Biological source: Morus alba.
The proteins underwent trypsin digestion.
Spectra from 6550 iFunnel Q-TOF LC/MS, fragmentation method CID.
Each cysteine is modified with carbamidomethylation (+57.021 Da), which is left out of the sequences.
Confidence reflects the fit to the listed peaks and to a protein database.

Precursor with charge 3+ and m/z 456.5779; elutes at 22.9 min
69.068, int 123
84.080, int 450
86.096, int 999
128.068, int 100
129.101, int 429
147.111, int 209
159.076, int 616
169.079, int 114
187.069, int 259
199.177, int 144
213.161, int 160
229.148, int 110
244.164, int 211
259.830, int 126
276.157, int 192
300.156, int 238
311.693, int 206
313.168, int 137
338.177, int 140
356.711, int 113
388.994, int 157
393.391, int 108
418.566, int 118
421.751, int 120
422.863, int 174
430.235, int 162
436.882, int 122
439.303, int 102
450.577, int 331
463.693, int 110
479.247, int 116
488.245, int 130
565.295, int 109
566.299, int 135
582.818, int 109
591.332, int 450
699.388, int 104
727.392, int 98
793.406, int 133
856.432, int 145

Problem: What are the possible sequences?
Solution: {"DALIKGEEHVEK": "99%"}

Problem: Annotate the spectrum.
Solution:
- 147.111: y1
- 276.157: y2
- 591.332: y10++
- 187.069: b2
- 300.156: b3
- 727.392: b7
- 856.432: b8
- 129.101: y1-H2O
- 582.818: y10-NH3++
- 488.245: b9-H2O++
- 159.076: a2
- 450.577: precursor-H2O+++
- 84.080: imm K-NH3
- 86.096: imm L/I